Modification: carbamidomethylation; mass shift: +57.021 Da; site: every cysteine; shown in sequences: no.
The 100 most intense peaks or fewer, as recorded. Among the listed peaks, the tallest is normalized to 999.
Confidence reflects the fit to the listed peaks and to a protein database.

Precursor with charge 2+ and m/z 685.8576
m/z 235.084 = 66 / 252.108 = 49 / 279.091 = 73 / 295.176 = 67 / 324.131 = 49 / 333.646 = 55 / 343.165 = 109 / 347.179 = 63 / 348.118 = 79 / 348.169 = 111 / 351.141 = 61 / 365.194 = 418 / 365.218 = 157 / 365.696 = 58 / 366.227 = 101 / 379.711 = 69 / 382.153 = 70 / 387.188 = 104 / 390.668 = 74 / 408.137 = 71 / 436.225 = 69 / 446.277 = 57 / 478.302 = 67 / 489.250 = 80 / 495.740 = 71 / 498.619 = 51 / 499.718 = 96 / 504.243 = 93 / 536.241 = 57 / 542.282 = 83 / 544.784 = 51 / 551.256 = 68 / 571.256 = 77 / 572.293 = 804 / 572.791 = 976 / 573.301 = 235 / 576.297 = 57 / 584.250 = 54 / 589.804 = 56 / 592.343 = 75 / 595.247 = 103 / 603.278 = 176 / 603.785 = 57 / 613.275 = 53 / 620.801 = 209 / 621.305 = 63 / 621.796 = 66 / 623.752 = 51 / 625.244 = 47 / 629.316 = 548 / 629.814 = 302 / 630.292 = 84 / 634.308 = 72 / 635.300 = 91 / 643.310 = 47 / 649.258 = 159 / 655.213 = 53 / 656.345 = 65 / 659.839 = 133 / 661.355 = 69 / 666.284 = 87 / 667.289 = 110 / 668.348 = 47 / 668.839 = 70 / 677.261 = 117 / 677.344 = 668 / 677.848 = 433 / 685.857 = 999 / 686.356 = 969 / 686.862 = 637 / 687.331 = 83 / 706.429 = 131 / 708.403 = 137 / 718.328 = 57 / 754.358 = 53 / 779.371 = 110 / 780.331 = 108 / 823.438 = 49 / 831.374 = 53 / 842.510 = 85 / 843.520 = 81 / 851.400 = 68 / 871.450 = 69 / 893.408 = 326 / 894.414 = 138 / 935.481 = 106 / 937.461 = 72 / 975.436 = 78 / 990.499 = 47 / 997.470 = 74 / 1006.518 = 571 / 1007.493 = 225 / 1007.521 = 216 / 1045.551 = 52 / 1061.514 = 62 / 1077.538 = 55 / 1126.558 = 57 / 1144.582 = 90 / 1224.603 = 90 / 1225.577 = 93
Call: INHADDLNIAFK (confident)
Modifications: none
Elemental formula: C61H95N17O19
Precursor mass error: +1.2 ppm
Intensity explained: 64%
Protein's organism: Acetivibrio thermocellus
Precursor neutral mass: 1369.701 Da
Fragment ions: 365.218 (y3); 478.302 (y4); 592.343 (y5); 935.481 (y8); 1006.518 (y9); 572.293 (y10++); 629.316 (y11++); 365.194 (b3); 436.225 (b4); 551.256 (b5); 666.284 (b6); 333.646 (b6++); 779.371 (b7); 893.408 (b8); 1077.538 (b10); 1224.603 (b11); 1126.558 (y10-NH3); 620.801 (y11-NH3++); 347.179 (b3-H2O); 348.169 (b3-NH3); 649.258 (b6-NH3); 677.344 (parent-NH3++); 685.857 (parent++); 252.108 (internal NH); 324.131 (internal HAD); 572.791 (y10++ M+1); 621.305 (y11-NH3++ M+1); 629.814 (y11++ M+1); 677.848 (parent-NH3++ M+1); 686.356 (parent++ M+1); 686.862 (parent++ M+2); 894.414 (b8 M+1); 1007.521 (y9 M+1)

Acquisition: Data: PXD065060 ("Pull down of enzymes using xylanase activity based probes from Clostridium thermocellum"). Organism(s): Acetivibrio thermocellus DSM 2360. Recorded for this sample: strain: DSM 2360; material: secretome; medium: MTC medium with cellobiose. Digested with trypsin. Data acquired on timsTOF HT.